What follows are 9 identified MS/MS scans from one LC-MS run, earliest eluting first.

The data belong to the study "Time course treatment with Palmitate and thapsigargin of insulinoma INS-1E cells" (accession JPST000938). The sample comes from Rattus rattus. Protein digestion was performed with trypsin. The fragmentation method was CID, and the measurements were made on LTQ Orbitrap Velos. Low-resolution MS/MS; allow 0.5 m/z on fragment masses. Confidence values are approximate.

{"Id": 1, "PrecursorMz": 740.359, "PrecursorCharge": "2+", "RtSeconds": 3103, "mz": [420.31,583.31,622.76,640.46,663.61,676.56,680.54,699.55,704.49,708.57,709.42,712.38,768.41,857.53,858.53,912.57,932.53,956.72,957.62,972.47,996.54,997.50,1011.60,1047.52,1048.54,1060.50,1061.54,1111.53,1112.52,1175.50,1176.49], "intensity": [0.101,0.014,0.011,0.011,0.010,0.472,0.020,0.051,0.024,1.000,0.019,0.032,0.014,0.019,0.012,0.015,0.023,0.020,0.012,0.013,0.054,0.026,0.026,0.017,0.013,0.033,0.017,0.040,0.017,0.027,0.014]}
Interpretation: (itraq8)-DYESLVM(ox)M(ox)R
Confidence in the match: 0.90
Mods: an iTRAQ 8-plex tag on the N-terminus, oxidation on M7 and oxidation on M8
Observed mass: 1478.703 Da
Assignments:
  420.31 b1
  1060.50 y8
  712.38 b3
  1011.60 b6
  1061.54 y8 isotope

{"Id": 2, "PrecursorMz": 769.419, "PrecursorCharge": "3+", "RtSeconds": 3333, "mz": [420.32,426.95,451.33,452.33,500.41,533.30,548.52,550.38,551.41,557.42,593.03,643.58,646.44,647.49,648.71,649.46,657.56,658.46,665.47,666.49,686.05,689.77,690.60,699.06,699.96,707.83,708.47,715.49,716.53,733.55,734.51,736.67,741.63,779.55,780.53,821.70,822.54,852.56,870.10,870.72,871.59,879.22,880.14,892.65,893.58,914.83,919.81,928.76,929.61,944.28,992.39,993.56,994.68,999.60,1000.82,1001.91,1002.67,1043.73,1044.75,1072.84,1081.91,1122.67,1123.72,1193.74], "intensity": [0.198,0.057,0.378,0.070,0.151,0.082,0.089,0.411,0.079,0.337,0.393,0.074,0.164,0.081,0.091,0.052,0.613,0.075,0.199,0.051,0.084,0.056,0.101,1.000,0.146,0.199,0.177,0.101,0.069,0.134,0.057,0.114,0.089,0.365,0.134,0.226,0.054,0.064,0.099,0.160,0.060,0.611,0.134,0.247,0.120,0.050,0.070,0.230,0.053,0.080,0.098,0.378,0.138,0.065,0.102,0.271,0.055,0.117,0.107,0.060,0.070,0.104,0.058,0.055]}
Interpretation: (itraq8)-DLLSHENAETLNDVK(itraq8)
Confidence in the match: 0.99
Mods: an iTRAQ 8-plex tag on the N-terminus and an iTRAQ 8-plex tag on K15
Observed mass: 2305.235 Da
Assignments:
  699.06 b10-H2O++
  657.56 b9++
  879.22 b13++
  550.38 y2
  593.03 b8++
  993.56 y6
  451.33 y1
  779.55 y4
  557.42 b7++
  892.65 y5
  928.76 b14++
  821.70 b12++
  707.83 b10++
  665.47 y3
  420.32 b1
  646.44 b3
  500.41 b6++
  994.68 y6 isotope
  780.53 y4 isotope
  733.55 b4
  893.58 y5 isotope
  1122.67 y7
  715.49 b4-H2O
  870.10 b13-H2O++
  548.52 b7-H2O++ or y12-H2O+++
  533.30 b2
  944.28 y14++
  551.41 y2 isotope
  452.33 y1 isotope
  999.60 b6
  852.56 b5-H2O
  1123.72 y7 isotope
  734.51 b4 isotope
  1193.74 y8
  666.49 y3 isotope

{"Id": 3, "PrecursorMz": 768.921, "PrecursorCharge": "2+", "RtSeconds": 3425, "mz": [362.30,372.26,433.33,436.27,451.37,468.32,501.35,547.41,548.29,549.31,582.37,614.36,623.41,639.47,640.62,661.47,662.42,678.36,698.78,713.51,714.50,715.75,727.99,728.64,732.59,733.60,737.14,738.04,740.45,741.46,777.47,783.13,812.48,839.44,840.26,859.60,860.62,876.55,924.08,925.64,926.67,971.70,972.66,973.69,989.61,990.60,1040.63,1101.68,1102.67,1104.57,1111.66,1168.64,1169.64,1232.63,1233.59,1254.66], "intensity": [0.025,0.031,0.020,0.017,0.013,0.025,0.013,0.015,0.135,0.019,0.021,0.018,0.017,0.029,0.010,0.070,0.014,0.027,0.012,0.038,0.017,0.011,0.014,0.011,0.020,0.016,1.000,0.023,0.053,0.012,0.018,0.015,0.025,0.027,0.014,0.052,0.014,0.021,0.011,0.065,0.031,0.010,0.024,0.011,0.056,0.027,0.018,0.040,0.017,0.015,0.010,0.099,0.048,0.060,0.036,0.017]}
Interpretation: (itraq8)-GADLVVIEGM(ox)GR
Confidence in the match: 0.99
Mods: an iTRAQ 8-plex tag on the N-terminus and oxidation on M10
Observed mass: 1535.827 Da
Assignments:
  548.29 b3 or y5-NH3
  661.47 b4
  989.61 y9
  859.60 b6
  1101.68 b8
  678.36 y6
  990.60 y9 isotope
  362.30 b1
  972.66 b7
  876.55 y8
  433.33 b2
  732.59 a5
  436.27 y4
  1102.67 b8 isotope
  860.62 b6 isotope
  662.42 b4 isotope
  973.69 b7 isotope

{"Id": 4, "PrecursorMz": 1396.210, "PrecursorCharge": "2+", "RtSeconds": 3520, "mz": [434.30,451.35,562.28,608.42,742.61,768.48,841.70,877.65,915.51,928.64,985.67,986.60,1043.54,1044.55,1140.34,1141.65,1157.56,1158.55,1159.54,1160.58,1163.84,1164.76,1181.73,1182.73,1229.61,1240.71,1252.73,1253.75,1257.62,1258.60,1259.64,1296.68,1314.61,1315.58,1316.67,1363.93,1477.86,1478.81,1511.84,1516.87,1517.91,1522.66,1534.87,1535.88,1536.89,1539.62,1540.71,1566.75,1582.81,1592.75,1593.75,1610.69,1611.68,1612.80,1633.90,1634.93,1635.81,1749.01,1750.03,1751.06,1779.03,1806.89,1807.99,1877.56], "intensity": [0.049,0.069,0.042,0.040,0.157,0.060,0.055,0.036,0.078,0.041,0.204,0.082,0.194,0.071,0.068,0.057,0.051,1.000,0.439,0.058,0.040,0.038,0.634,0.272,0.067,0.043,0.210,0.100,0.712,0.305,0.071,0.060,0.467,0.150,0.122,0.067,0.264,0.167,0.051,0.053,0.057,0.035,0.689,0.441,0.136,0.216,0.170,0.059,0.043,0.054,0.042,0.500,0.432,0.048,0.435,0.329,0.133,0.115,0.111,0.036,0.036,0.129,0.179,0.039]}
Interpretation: (itraq8)-ESSC(cam)FQDVGPQAPVGSVYQK(itraq8)
Confidence in the match: 0.99
Mods: an iTRAQ 8-plex tag on the N-terminus, carbamidomethylation on C4 and an iTRAQ 8-plex tag on K20
Observed mass: 2790.405 Da
Assignments:
  1158.55 b7
  1257.62 b8
  1534.87 y12
  1181.73 y8
  1610.69 b12
  1314.61 b9
  1535.88 y12 isotope
  1159.54 b7 isotope
  1633.90 y13
  1611.68 b12 isotope
  1634.93 y13 isotope
  1258.60 b8 isotope
  1182.73 y8 isotope
  1477.86 y11
  1539.62 b11
  1252.73 y9
  985.67 y6
  1043.54 b6
  1807.99 b14 isotope
  1540.71 b11 isotope
  1478.81 y11 isotope
  742.61 y3
  1315.58 b9 isotope
  1806.89 b14
  1749.01 y14
  1750.03 y14 isotope
  1253.75 y9 isotope
  986.60 y6 isotope
  915.51 b5
  1044.55 b6 isotope
  451.35 y1
  1229.61 a8
  1296.68 b9-H2O
  1141.65 b7-NH3
  1517.91 y12-NH3
  841.70 y4
  1592.75 b12-H2O
  1516.87 y12-H2O
  1240.71 b8-NH3
  1582.81 a12
  562.28 y2-NH3
  928.64 y5
  1163.84 y8-H2O
  608.42 b3
  1522.66 b11-NH3

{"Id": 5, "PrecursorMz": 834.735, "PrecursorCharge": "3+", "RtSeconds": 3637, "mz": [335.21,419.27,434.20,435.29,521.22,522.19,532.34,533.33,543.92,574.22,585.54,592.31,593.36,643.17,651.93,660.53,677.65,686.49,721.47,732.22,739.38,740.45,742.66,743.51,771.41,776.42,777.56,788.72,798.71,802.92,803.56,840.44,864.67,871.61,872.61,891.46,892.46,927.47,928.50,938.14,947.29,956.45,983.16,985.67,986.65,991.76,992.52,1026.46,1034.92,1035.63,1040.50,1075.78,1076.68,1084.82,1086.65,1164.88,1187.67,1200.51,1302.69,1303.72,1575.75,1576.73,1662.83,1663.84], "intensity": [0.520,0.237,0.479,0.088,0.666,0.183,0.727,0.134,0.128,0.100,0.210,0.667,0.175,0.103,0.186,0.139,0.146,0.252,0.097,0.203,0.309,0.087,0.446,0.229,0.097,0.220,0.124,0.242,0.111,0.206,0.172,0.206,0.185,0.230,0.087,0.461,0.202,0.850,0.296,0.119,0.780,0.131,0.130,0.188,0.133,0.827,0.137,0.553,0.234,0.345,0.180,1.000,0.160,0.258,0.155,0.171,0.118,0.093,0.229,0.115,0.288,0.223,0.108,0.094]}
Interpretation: (itraq8)-NLPIENTTDC(cam)LSTM(ox)ASVC(cam)R
Confidence in the match: 0.99
Mods: an iTRAQ 8-plex tag on the N-terminus, carbamidomethylation on C10, oxidation on M14 and carbamidomethylation on C18
Observed mass: 2501.183 Da
Assignments:
  1075.78 b17-H2O++
  927.47 y8
  991.76 b15++
  947.29 b14-H2O++
  532.34 b2
  592.31 y5
  521.22 y4
  335.21 y2
  434.20 y3
  742.66 b4
  739.38 y6
  928.50 y8 isotope
  1575.75 b11
  1084.82 b17++
  788.72 b11++
  419.27 b1
  1034.92 b16++
  871.61 b5
  1302.69 b9
  743.51 b4 isotope
  1576.73 b11 isotope
  840.44 y7
  732.22 b10++
  985.67 b6
  651.93 b9++
  522.19 y4 isotope
  1040.50 y9
  593.36 y5 isotope
  1164.88 b18++
  1086.65 b7
  533.33 b2 isotope
  986.65 b6 isotope
  956.45 b14++
  1187.67 b8
  1303.72 b9 isotope
  1662.83 b12
  574.22 y5-H2O
  1663.84 b12 isotope
  1200.51 y10
  435.29 y3 isotope
  740.45 y6 isotope
  872.61 b5 isotope

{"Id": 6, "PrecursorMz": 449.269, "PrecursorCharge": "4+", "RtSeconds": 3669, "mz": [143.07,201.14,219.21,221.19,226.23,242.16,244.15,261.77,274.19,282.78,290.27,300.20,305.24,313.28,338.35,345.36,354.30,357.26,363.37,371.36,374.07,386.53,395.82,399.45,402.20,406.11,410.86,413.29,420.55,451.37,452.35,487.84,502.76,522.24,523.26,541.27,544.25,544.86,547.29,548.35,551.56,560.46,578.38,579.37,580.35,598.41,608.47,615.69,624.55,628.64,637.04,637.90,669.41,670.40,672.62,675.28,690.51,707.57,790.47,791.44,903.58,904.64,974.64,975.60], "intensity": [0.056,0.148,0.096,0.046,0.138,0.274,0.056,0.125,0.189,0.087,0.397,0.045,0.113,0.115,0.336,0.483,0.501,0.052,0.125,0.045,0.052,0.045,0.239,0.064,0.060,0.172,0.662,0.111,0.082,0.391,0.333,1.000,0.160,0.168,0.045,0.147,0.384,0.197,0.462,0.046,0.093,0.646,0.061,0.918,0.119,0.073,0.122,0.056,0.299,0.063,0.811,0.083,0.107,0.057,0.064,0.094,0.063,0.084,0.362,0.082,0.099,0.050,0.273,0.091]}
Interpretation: (itraq8)-ELQDLALQGAK(itraq8)
Confidence in the match: 0.99
Mods: an iTRAQ 8-plex tag on the N-terminus and an iTRAQ 8-plex tag on K11
Observed mass: 1793.047 Da
Assignments:
  487.84 b6++
  579.37 y3
  637.04 b9++
  410.86 y5++
  560.46 y8++
  354.30 y4++
  547.29 b2
  290.27 y3++
  451.37 y1
  544.25 b7++
  790.47 b4
  338.35 b3++
  624.55 y9++
  974.64 b6
  522.24 y2
  502.76 y7++
  226.23 y1++
  261.77 y2++
  608.47 b8++
  580.35 y3 isotope
  903.58 b5
  675.28 b3
  551.56 y8-H2O++
  975.60 b6 isotope
  707.57 y4
  791.44 b4 isotope
  690.51 y4-NH3
  904.64 b5 isotope
  548.35 b2 isotope
  523.26 y2 isotope

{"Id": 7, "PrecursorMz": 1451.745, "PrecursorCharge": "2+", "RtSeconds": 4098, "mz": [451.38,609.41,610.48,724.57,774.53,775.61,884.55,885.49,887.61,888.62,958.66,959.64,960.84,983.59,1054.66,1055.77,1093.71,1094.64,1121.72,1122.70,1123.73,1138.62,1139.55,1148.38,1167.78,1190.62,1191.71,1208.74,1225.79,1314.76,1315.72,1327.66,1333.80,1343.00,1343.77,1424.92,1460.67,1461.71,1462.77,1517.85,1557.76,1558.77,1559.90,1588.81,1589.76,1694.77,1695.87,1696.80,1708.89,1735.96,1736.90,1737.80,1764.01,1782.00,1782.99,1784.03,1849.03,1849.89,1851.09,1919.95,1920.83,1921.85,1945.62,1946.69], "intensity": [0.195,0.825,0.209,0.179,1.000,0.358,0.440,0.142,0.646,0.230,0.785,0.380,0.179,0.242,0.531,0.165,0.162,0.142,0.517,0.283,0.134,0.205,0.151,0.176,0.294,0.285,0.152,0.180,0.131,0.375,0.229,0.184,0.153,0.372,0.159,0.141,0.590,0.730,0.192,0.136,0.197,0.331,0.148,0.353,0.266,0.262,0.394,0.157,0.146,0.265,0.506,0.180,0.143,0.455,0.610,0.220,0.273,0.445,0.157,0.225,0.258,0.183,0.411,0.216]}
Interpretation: (itraq8)-GPVTDLAYSHDGAFLAVC(cam)DASK(itraq8)
Confidence in the match: 0.99
Mods: an iTRAQ 8-plex tag on the N-terminus, carbamidomethylation on C18 and an iTRAQ 8-plex tag on K22
Observed mass: 2901.475 Da
Assignments:
  774.53 b5
  609.41 y3
  958.66 b7
  887.61 b6
  1782.99 y14 isotope
  1460.67 b11
  1054.66 y7
  1121.72 b8
  1782.00 y14
  884.55 y5
  959.64 b7 isotope
  1314.76 y9
  775.61 b5 isotope
  1588.81 b13
  1167.78 y8
  1190.62 b9-H2O
  1122.70 b8 isotope
  1849.03 b15
  1589.76 b13 isotope
  1735.96 b14
  1920.83 b16 isotope
  983.59 y6
  888.62 b6 isotope
  1315.72 y9 isotope
  1919.95 b16
  610.48 y3 isotope
  1557.76 y12
  451.38 y1
  1327.66 b10-H2O
  1208.74 b9
  724.57 y4
  1055.77 y7 isotope
  1093.71 a8
  1191.71 b9-H2O isotope
  1764.01 y14-H2O
  885.49 y5 isotope
  1424.92 y11-H2O
  1517.85 b12

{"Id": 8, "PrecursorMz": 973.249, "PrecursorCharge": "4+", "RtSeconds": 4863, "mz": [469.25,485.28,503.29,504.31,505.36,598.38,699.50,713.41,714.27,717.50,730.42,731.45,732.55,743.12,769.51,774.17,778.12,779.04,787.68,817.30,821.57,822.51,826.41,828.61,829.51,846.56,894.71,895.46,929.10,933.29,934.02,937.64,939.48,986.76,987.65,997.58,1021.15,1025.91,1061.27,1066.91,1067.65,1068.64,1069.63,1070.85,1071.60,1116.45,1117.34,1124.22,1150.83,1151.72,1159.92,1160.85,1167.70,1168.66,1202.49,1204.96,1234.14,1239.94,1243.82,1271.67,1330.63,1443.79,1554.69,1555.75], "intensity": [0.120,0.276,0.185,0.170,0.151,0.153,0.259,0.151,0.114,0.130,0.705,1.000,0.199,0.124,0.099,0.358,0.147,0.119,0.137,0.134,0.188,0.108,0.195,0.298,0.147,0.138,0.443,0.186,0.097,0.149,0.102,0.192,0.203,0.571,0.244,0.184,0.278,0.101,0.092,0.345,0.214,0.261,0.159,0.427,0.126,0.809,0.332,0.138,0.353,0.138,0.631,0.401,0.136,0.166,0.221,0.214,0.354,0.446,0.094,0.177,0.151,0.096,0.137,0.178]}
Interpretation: (itraq8)-LLQDSLGGNSHTLM(ox)IAC(cam)VSPADSNLEETLNTLR
Confidence in the match: 0.90
Mods: an iTRAQ 8-plex tag on the N-terminus, oxidation on M14 and carbamidomethylation on C17
Observed mass: 3888.967 Da
Assignments:
  1116.45 b18++ or y20-H2O++
  1159.92 b19++
  986.76 b16++
  894.71 b14++
  774.17 b4
  1066.91 b17++
  1202.49 y10 or b9
  503.29 y4 or a2
  1271.67 b10-H2O or y11-H2O
  846.56 y7
  1554.69 y14-H2O
  717.50 y6
  1243.82 b21++

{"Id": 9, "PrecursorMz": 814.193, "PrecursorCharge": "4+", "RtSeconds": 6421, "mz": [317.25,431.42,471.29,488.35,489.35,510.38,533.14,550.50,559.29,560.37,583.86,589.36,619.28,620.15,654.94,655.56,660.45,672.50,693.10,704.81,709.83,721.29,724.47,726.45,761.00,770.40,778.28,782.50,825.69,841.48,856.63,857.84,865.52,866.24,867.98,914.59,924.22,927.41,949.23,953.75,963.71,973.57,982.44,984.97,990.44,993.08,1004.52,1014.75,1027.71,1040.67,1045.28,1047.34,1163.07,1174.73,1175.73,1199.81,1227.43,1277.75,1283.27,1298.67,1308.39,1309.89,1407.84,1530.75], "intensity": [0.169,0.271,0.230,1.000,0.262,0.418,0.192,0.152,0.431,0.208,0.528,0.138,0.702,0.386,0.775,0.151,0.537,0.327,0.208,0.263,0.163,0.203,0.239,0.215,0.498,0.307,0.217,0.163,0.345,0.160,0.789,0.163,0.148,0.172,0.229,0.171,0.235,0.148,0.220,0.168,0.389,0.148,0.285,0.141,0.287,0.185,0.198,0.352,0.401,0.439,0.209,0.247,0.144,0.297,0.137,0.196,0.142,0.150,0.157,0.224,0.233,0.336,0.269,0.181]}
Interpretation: (itraq8)-VGAGAPVYM(ox)AAVLEYLTAEILELAGNAAR
Confidence in the match: 0.99
Mods: an iTRAQ 8-plex tag on the N-terminus and oxidation on M9
Observed mass: 3252.743 Da
Assignments:
  488.35 y5
  856.63 b7
  654.94 b11++
  660.45 b5
  583.86 b9++
  761.00 b13++
  1040.67 b18-H2O++
  559.29 y6
  510.38 b8++
  1027.71 y10
  963.71 b16++
  825.69 b14++
  672.50 y7
  431.42 y4
  1407.84 b12
  489.35 y5 isotope
  924.22 y17++
  471.29 y5-NH3
  560.37 y6 isotope
  1199.81 y22++
  914.59 y9
  317.25 y3
  973.57 y18++
  1227.43 b21++
  589.36 b4